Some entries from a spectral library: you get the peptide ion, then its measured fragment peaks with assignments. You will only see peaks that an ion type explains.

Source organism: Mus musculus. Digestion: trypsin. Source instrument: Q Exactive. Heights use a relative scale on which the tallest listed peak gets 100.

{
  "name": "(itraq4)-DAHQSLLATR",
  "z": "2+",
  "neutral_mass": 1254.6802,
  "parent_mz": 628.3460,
  "Mz": [110.071, 145.108, 158.092, 175.119, 209.103, 259.140, 260.136, 266.124, 276.166, 303.178, 330.176, 331.173, 333.160, 342.165, 347.203, 389.702, 398.706, 440.237, 460.288, 463.264, 468.231, 573.372, 596.291, 660.404, 665.312, 683.323, 770.452, 771.438, 778.398, 788.462, 796.409, 925.522, 996.559],
  "abundance": [35, 20, 14, 62, 25, 21, 65, 14, 40, 17, 12, 36, 19, 27, 15, 11, 11, 56, 20, 11, 35, 18, 24, 83, 16, 11, 16, 23, 11, 100, 11, 46, 60],
  "annotation": ["imm. H", "cleaved tag", "y1-NH3", "y1", "int(AH)", "y2-NH3", "b1", "int(HQ)", "y2", "a2", "y3-NH3", "b2", "b5-H2O 2+", "b5 2+", "y3", "b6-H2O 2+", "b6 2+", "a3", "y4", "y8 2+", "b3", "y5", "b4", "y6", "b5-H2O", "b5", "y7-H2O", "y7-NH3", "b6-H2O", "y7", "b6", "y8", "y9"]
}
Est. probability: 0.99

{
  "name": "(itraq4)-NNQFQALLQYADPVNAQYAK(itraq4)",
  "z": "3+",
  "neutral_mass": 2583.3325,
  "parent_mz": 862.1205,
  "Mz": [101.071, 120.080, 136.076, 145.108, 169.134, 197.129, 242.150, 291.215, 311.170, 362.254, 373.194, 501.254, 525.313, 648.323, 653.373, 724.413, 776.380, 838.451, 847.419, 960.502, 1034.574, 1149.601],
  "abundance": [16, 23, 34, 10, 17, 10, 10, 51, 20, 34, 10, 40, 23, 33, 10, 22, 59, 27, 100, 44, 31, 13],
  "annotation": ["imm. Q", "imm. F", "imm. Y", "cleaved tag", "int(PV-CO)", "int(PV)", "int(LQ)", "y1", "int(PVN)", "y2", "b2", "b3", "y3", "b4", "y4", "y5", "b5", "y6", "b6", "b7", "y8", "y9"]
}
Est. probability: 0.99